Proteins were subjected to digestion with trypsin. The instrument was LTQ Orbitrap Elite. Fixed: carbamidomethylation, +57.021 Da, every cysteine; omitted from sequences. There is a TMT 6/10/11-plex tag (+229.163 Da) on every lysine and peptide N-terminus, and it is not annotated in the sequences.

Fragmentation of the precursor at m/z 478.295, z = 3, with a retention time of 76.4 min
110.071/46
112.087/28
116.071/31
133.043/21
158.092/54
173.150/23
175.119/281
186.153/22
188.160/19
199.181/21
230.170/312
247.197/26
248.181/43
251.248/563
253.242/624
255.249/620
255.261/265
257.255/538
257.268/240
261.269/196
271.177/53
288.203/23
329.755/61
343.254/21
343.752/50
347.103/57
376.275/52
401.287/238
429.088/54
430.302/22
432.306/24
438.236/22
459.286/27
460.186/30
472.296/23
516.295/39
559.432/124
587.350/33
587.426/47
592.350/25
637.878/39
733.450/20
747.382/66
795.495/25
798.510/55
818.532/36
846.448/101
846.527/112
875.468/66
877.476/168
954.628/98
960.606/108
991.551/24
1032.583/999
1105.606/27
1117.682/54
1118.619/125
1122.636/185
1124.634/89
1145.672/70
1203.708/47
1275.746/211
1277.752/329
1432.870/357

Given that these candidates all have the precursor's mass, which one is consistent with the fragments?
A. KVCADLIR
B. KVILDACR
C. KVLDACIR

Candidate A. Matched b and y ions per candidate: 12 for A, 5 for B and 7 for C.

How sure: 0.99
Identified fragments:
b5	1032.583
p	1432.870
cleaved tag	230.170
y1	175.119
y3	401.287
a1	559.432
b3	846.527
y7	846.448
b6	1145.672
y6	747.382
CAD internal	347.103
y1-NH3	158.092
a6	1117.682
y2-NH3	271.177
b2++	343.752
b1	587.426
a3	818.532
y5	587.350
CADL internal	460.186
imm R-NH3	112.087
b4++	459.286
y2	288.203
p-H2O+++	472.296
imm C(cam)	133.043